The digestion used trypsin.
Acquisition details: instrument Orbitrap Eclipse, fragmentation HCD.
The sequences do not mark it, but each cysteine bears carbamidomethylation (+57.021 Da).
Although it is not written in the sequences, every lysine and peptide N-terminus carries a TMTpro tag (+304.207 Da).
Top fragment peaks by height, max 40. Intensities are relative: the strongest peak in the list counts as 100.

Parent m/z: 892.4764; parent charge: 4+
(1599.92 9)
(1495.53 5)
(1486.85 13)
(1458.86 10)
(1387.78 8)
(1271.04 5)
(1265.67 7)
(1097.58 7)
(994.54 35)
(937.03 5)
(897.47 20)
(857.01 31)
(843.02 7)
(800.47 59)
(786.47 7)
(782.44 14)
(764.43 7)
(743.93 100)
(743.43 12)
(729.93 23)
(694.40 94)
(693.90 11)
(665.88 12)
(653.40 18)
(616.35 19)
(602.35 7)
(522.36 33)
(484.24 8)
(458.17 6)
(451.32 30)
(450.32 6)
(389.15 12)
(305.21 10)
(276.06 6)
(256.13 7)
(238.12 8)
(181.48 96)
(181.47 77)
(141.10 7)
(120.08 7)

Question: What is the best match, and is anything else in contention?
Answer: {"LGRPSLSSEVGVIICDISNPASLDEMAK": "90%"}

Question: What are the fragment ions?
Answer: 238.12 (internal PAS-H2O), 256.13 (internal PAS), 276.06 (internal CD), 305.21 (tag ion), 389.15 (internal ICD), 451.32 (y1), 484.24 (internal PASLD), 522.36 (y2), 616.35 (b9++), 653.40 (y3), 665.88 (b10++), 694.40 (b11++), 743.93 (b12++), 764.43 (y4-H2O), 782.44 (y4), 800.47 (b13++), 857.01 (b14++), 897.47 (y5), 937.03 (b15++), 994.54 (b16++), 1097.58 (y7), 1265.67 (y9), 1387.78 (b11), 1458.86 (a12), 1486.85 (b12)

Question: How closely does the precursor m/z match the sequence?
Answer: Taking 892.4818 as the calculated m/z, the error equals -6.1 ppm.